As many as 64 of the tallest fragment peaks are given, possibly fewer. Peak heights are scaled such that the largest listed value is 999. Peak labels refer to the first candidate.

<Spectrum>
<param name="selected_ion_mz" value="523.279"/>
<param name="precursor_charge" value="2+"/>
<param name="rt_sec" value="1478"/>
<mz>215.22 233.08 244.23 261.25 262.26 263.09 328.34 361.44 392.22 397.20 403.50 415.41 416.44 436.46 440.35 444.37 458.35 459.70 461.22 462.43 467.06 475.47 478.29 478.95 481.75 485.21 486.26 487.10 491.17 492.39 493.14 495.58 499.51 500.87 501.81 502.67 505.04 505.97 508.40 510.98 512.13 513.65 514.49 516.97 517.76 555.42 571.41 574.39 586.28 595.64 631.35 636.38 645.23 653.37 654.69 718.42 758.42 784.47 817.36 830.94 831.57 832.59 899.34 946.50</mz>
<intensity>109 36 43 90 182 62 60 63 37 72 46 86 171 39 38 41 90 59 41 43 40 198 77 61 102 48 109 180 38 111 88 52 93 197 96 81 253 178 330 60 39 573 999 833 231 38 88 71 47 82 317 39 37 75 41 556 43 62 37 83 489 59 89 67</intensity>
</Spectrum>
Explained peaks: 262.26: y2; 361.44: y3; 475.47: y4; 574.39: y5; 631.35: y6; 718.42: y7; 831.57: y8; 416.44: y8^2; 946.50: y9; 215.22: b2; 328.34: b3; 415.41: b4; 571.41: b6; 784.47: b8; 244.23: y2-H2O; 458.35: y4-NH3; 397.20: b4-H2O; 444.37: a5; 514.49: prec-H2O^2; 832.59: y8 iso1
Putative IDs:
#1 VDISGVNVDK: firm, 99%
Molecular formula: C44H76N12O17
Explained intensity: 43%

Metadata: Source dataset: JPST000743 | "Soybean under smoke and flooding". The sample: organism: Glycine max. Digestion enzyme: trypsin. Instrument of acquisition: LTQ Orbitrap. Fragment m/z values are accurate only to about 0.5.